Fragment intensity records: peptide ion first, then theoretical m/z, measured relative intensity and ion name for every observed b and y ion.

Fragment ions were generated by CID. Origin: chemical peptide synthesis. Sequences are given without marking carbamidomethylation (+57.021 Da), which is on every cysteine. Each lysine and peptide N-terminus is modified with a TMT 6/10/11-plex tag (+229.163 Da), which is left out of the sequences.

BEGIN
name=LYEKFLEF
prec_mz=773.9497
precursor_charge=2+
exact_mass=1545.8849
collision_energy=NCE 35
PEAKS
343.254 10 b1
496.813 15 b4^2+
506.318 6 b2
555.281 2 y4
570.347 40 b5^2+
626.889 98 b6^2+
635.360 15 b3
691.410 100 b7^2+
912.539 15 y5
992.618 2 b4
1041.582 9 y6
1139.687 2 b5
1204.645 20 y7
1252.771 2 b6
END

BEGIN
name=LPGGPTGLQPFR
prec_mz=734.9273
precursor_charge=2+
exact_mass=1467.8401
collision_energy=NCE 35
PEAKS
343.254 33 b1
419.240 3 y3
497.328 1 b3
547.299 1 y4
554.350 2 b4
563.804 8 y11^2+
717.404 1 y6
809.472 3 b7
818.452 2 y7
915.505 4 y8
922.556 3 b8
972.526 3 y9
1029.548 3 y10
1050.615 9 b9
1126.600 100 y11
1294.736 2 b11
END

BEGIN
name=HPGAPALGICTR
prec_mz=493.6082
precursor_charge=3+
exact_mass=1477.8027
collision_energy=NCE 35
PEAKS
175.119 4 y1
232.645 1 b2^2+
261.155 13 b3^2+
276.167 2 y2
296.674 27 b4^2+
303.655 1 y5^2+
345.200 7 b5^2+
360.197 8 y6^2+
367.229 44 b1
380.719 43 b6^2+
395.716 3 y7^2+
436.197 14 y3
437.261 100 b7^2+
444.242 96 y8^2+
464.282 4 b2
465.772 33 b8^2+
479.761 32 y9^2+
508.271 4 y10^2+
521.303 4 b3
522.314 11 b9^2+
549.281 14 y4
556.798 60 y11^2+
592.340 51 b4
602.329 13 b10^2+
606.303 83 y5
652.853 3 b11^2+
689.393 2 b5
719.387 16 y6
760.430 4 b6
790.424 5 y7
887.477 12 y8
END

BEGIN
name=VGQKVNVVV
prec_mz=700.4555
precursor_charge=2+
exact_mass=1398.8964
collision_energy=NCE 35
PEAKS
329.239 4 b1
386.260 1 b2
436.292 6 b4^2+
485.826 10 b5^2+
514.319 2 b3
529.334 3 y5
542.848 46 b6^2+
592.382 64 b7^2+
641.916 100 b8^2+
871.577 2 b4
886.592 2 y6
970.645 2 b5
1071.672 8 y8
END

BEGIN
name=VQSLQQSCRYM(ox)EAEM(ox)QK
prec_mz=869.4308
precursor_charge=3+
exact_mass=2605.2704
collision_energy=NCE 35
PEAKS
847.381 100 y11^2+
851.449 33 y5
978.461 33 b14^2+
1075.498 33 y15^2+
1160.593 33 b8
END

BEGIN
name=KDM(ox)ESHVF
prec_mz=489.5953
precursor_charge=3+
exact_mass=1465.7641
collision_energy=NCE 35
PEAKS
166.086 2 y1
265.155 9 y2
351.731 13 b2^2+
402.214 95 y3
425.249 21 b3^2+
440.679 31 y7^2+
533.286 10 b5^2+
587.428 1 b1
601.816 100 b6^2+
651.350 5 b7^2+
765.324 2 y6
END

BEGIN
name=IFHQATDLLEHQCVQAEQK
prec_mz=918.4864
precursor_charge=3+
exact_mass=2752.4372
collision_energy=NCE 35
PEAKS
314.194 1 b3^2+
317.192 2 y3^2+
343.254 11 b1
376.276 34 y1
378.224 8 b4^2+
413.742 6 b5^2+
416.740 3 y5^2+
464.266 4 b6^2+
490.323 15 b2
504.334 25 y2
521.780 44 b7^2+
546.289 2 y7^2+
578.322 30 b8^2+
610.319 6 y8^2+
627.382 15 b3
633.377 26 y3
634.864 16 b9^2+
678.848 42 y9^2+
699.385 31 b10^2+
704.414 43 y4
743.370 7 y10^2+
755.440 15 b4
767.914 17 b11^2+
799.912 6 y11^2+
826.477 12 b5
831.944 34 b12^2+
832.473 100 y5
856.454 42 y12^2+
911.959 1 b13^2+
927.525 4 b6
931.541 24 y6
961.493 26 b14^2+
964.491 7 y14^2+
1000.009 4 y15^2+
1025.522 43 b15^2+
1042.552 36 b7
1061.041 6 b16^2+
1091.572 52 y7
1125.562 27 b17^2+
1132.568 12 y17^2+
1155.636 13 b8
1189.592 18 b18^2+
1206.102 11 y18^2+
1219.630 27 y8
1268.720 16 b9
1356.689 11 y9
1397.763 31 b10
1485.732 3 y10
1534.822 4 b11
1598.816 2 y11
1662.880 4 b12
END

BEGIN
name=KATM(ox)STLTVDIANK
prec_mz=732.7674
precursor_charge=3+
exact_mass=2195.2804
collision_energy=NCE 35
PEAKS
376.276 11 y1
453.778 5 b4^2+
490.319 41 y2
497.294 3 b5^2+
547.818 16 b6^2+
561.356 65 y3
604.360 27 b7^2+
645.877 19 y10^2+
654.883 49 b8^2+
674.440 32 y4
704.418 30 b9^2+
761.931 100 b10^2+
789.467 51 y5
818.473 65 b11^2+
853.992 41 b12^2+
888.535 16 y6
911.013 19 b13^2+
989.583 22 y7
1102.667 5 y8
1207.712 3 b7
END

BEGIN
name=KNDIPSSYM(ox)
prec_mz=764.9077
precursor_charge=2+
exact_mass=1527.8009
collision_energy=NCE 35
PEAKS
329.117 4 y2
416.149 2 y3
465.295 16 b4^2+
503.181 1 y4
513.821 4 b5^2+
557.337 10 b6^2+
587.428 6 b1
600.233 47 y5
600.853 27 b7^2+
682.385 46 b8^2+
701.471 4 b2
713.317 54 y6
816.498 100 b3
929.582 68 b4
1113.667 4 b6
1200.699 3 b7
1363.762 3 b8
END

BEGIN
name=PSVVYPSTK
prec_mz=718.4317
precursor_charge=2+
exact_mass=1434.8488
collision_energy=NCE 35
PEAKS
376.276 11 y1
414.255 20 b2
477.323 8 y2
513.323 43 b3
564.355 6 y3
612.392 64 b4
661.408 100 y4
775.455 52 b5
824.472 57 y5
872.508 2 b6
923.540 38 y6
959.540 3 b7
1022.608 6 y7
1060.588 3 b8
1109.640 5 y8
END

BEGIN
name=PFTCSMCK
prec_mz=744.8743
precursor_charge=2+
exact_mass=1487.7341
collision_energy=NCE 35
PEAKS
327.223 1 b1
376.276 63 y1
377.693 12 y4^2+
457.708 3 y5^2+
474.291 58 b2
508.232 2 y6^2+
536.306 45 y2
575.339 49 b3
581.766 2 y7^2+
667.347 56 y3
735.370 96 b4
754.379 41 y4
822.402 24 b5
914.410 74 y5
953.442 29 b6
1015.457 100 y6
1113.473 40 b7
1162.526 28 y7
END

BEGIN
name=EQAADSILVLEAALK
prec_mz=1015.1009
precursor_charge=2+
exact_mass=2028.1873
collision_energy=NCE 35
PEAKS
359.213 12 b1
376.276 52 y1
487.271 17 b2
489.360 29 y2
558.308 17 b3
560.397 24 y3
599.902 5 y9^2+
629.346 17 b4
631.434 45 y4
700.932 5 y11^2+
736.450 14 y12^2+
744.373 100 b5
760.477 29 y5
771.969 2 y13^2+
831.405 31 b6
835.998 5 y14^2+
873.561 48 y6
944.489 36 b7
972.629 52 y7
1057.573 45 b8
1085.713 31 y8
1156.641 50 b9
1198.797 10 y9
1269.725 14 b10
1285.829 64 y10
1398.768 21 b11
1400.856 14 y11
1469.805 14 b12
1471.893 10 y12
1540.842 17 b13
1542.930 12 y13
1653.926 10 b14
1670.989 7 y14
END

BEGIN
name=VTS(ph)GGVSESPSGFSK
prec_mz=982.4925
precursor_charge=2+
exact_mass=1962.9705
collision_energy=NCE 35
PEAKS
329.239 13 b1
376.276 13 y1
430.286 10 b2
463.308 19 y2
597.285 2 b3
610.376 6 y3
655.843 2 y11^2+
667.398 19 y4
684.354 5 y12^2+
711.328 8 b5
754.430 12 y5
767.853 3 y13^2+
810.396 47 b6
818.377 3 y14^2+
851.482 100 y6
897.428 8 b7
938.514 99 y7
1026.471 16 b8
1067.557 19 y8
1113.503 8 b9
1154.589 67 y9
1210.555 3 b10
1253.657 13 y10
1297.587 1 b11
1310.679 10 y11
1354.609 1 b12
1367.700 65 y12
1501.677 9 b13
1534.699 5 y13
1588.709 2 b14
1635.746 3 y14
END